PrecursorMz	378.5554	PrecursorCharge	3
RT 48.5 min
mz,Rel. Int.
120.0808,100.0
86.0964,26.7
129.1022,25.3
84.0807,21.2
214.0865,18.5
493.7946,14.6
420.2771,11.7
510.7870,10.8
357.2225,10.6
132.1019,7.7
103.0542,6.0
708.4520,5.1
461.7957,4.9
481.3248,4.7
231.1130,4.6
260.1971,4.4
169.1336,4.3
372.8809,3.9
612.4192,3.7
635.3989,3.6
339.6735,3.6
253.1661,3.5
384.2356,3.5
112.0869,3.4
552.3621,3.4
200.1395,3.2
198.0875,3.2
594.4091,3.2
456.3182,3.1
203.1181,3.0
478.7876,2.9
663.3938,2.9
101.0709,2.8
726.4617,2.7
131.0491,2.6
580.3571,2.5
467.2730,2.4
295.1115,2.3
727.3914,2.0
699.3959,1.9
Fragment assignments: {"y1+": 132.1019, "y2+": 260.1971, "y4+": 456.3182, "y5+": 612.4192, "y7++": 420.2771, "y8++": 493.7946, "b2+": 295.1115, "b5++": 339.6735, "y8-CH4SO++": 461.7957, "b2-CH4SO+": 231.1130, "prec-CH4SO+++": 357.2225, "prec-NH3+++": 372.8809, "internal NIR": 384.2356, "internal RPVK": 481.3248, "K-NH3 immonium": 84.0807, "L/I immonium": 86.0964, "R-NH3 immonium": 112.0869, "F immonium": 120.0808}
Call: FM[Oxidation]NIRPVKL - 99%
Mods: oxidation on M2; Formula: C52H88N14O12S; Calculated mass: 1132.6427 Da; Precursor error: +1.5 ppm; Explained intensity: 67%; Backbone bonds with an ion: 6 of 8; Protein: 2'-5'-oligoadenylate synthase 3 (OAS3, Q9Y6K5); Protein positions: 590-598; Taxon: Homo sapiens; Observed mass: 1132.644 Da; Residues whose order the peaks leave open: N3-I4, P6-V7

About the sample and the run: The sample was prepared from Homo sapiens. These are peptides measured without any protease digest. Fragmentation: HCD; instrument: Orbitrap Fusion.